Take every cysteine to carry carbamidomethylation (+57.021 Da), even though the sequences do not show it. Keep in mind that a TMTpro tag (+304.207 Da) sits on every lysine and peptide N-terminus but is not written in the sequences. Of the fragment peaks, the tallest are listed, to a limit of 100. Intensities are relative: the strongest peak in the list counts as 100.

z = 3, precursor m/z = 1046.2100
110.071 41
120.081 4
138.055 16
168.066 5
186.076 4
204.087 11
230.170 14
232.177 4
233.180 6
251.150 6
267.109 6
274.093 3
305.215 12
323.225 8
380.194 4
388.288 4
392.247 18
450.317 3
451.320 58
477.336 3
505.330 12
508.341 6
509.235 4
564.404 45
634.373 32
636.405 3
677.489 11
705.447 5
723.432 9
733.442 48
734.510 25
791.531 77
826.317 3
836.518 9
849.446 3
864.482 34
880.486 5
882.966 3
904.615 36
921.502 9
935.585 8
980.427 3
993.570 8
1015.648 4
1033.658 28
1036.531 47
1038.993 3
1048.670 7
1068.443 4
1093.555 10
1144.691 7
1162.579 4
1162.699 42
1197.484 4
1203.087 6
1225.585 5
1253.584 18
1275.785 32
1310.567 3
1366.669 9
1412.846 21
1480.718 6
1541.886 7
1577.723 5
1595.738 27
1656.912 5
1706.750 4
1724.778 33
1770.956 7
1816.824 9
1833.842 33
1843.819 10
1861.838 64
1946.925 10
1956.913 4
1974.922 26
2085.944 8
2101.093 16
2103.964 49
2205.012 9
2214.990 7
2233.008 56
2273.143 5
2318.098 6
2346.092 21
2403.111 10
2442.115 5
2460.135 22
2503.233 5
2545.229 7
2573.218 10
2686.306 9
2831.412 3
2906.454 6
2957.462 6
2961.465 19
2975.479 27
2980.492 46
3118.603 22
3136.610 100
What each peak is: {"immonium H": 110.071, "int HL": 251.150, "int EH": 267.109, "intact tag": 305.215, "int EHL": 380.194, "b1": 392.247, "y1": 451.320, "a2": 477.336, "b2": 505.330, "int EHLE": 509.235, "y2": 564.404, "b3": 634.373, "y3": 677.489, "a4": 705.447, "b4": 733.442, "y4": 734.510, "y5": 791.531, "b5": 864.482, "y6": 904.615, "b6": 921.502, "y7-H2O": 1015.648, "y7": 1033.658, "b7": 1036.531, "b8": 1093.555, "y8-H2O": 1144.691, "y8": 1162.699, "a9": 1225.585, "b9": 1253.584, "y9": 1275.785, "b10": 1366.669, "y10": 1412.846, "b11": 1480.718, "y11": 1541.886, "b12-H2O": 1577.723, "b12": 1595.738, "y12": 1656.912, "b13": 1724.778, "y13": 1770.956, "a14": 1833.842, "b14-H2O": 1843.819, "b14": 1861.838, "a15": 1946.925, "b15-H2O": 1956.913, "b15": 1974.922, "b16-H2O": 2085.944, "y16": 2101.093, "b16": 2103.964, "a17": 2205.012, "b17-H2O": 2214.990, "b17": 2233.008, "y18": 2273.143, "a18": 2318.098, "b18": 2346.092, "b19": 2403.111, "b20-H2O": 2442.115, "b20": 2460.135, "y20": 2503.233, "a21": 2545.229, "b21": 2573.218, "b22": 2686.306, "precursor": 3136.610}
Proposed peptides: {"SIEVMGDGCLNDEHLEELGGILK": "99%"}
Mods: only the fixed ones
Calculated mass: 3135.6077 Da
Precursor mass error: +0.1 ppm
Share of listed intensity explained: 80%
Backbone bonds with an ion: 22 of 22
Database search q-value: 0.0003
Protein match: Ran-binding protein 6 (Ranbp6, D4A634)
Protein positions: 784-806
Taxon: Rattus norvegicus
Neutral mass: 3135.608 Da
Order not fixed by the main ion series: none

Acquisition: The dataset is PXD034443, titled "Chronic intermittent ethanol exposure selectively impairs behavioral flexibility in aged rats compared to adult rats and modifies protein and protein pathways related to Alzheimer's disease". The biological material was derived from Rattus norvegicus. Sample details: material: hippocampus; time: young adult (8 weeks old at start); tmt mix: ethanol gavage and water gavage rats; fraction: 19. Protein cleavage by trypsin. The mass spectrometer was Q Exactive HF.